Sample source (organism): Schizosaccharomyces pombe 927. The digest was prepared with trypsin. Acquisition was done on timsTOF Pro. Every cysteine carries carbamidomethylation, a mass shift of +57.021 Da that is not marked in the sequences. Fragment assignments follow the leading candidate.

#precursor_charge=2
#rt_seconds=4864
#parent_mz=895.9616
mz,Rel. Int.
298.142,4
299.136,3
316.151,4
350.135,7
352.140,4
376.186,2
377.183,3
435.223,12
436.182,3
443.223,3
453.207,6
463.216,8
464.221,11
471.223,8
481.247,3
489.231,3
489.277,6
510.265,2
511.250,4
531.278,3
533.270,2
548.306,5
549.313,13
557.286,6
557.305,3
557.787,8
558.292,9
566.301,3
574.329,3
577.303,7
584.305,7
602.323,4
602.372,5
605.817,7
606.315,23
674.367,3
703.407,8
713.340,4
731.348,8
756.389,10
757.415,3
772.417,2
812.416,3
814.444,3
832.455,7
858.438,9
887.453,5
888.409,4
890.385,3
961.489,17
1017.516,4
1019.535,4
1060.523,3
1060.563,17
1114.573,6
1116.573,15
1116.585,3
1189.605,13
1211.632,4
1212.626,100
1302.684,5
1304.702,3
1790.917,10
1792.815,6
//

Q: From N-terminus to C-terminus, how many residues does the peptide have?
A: A total of 17 residues.

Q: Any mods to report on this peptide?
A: Nope.

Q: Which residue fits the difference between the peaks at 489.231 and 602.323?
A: Difference 113.092, in line with leucine or isoleucine (L/I) (residue mass 113.084).

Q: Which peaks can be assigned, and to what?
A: y4 489.277, y5 602.372, y6 703.407, y7 832.455, y8 961.489, y8^2+ 481.247, y9 1060.563, y10 1189.605, y11 1302.684, b6 489.231, b7 602.323, b8 731.348, y7-H2O 814.444, y16-H2O^2+ 858.438, b6-H2O 471.223, b7-H2O 584.305, b8-H2O 713.340, b9-H2O 812.416, parent-NH3^2+ 887.453, parent 1790.917

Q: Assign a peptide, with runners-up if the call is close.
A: GSGTSVLEVEETISQVR
Posterior probability: 99%
Other contenders: nothing close

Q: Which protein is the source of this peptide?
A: Signal recognition particle subunit SRP54 (srp54, P21565), residues 405 to 421.

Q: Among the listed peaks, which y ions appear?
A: y4, y5, y6, y7, y8, y9, y10 and y11.

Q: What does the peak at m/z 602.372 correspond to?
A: The peak at m/z 602.372 is the ion y5, which here means the last 5 residues (ISQVR), charge 1+.